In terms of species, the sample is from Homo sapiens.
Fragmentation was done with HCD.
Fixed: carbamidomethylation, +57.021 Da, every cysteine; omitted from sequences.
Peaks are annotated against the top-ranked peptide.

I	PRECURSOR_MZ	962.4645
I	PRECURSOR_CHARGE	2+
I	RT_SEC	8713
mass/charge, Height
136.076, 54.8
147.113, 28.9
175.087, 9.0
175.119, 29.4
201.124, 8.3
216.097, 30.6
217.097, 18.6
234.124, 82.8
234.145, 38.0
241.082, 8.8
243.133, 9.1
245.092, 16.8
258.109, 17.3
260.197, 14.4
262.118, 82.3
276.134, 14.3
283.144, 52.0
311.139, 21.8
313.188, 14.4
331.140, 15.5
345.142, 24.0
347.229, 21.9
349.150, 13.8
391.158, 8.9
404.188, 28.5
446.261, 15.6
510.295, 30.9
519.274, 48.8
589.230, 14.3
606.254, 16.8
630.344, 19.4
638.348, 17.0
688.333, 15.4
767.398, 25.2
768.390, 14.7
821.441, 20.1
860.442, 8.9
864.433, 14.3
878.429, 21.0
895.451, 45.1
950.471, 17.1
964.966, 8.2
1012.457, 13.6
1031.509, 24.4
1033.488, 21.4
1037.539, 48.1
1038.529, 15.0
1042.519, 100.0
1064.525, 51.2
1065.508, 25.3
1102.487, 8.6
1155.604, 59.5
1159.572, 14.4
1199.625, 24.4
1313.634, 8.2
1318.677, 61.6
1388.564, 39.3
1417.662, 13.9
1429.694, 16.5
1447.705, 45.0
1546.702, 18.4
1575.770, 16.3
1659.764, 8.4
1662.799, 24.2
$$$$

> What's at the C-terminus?
Residue: lysine (K).

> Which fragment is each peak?
136.076 is Y immonium, 147.113 is y_1, 201.124 is internal LS, 216.097 is internal SQ, 234.124 is a_2, 234.145 is y_2, 245.092 is b_2-17, 258.109 is internal QE, 262.118 is b_2, 276.134 is internal FQ, 331.140 is b_3-18, 345.142 is internal SQE, 347.229 is y_3, 349.150 is b_3, 510.295 is y_4, 589.230 is b_5-17, 606.254 is b_5, 638.348 is y_5, 767.398 is y_6, 878.429 is y_7-17, 895.451 is y_7, 1042.519 is y_8, 1155.604 is y_9, 1318.677 is y_10, 1429.694 is y_11-18, 1447.705 is y_11, 1575.770 is y_12, 1662.799 is y_13

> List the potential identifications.
NFSQEYLFQEQYLSK - 99%

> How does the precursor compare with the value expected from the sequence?
The calculated m/z comes out at 962.4598, for an error of +4.9 ppm.

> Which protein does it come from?
Selenocysteine-specific elongation factor (EEFSEC, P57772), residues 368 to 382.

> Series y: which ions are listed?
y1, y2, y3, y4, y5, y6, y7, y8, y9, y10, y11, y12 and y13.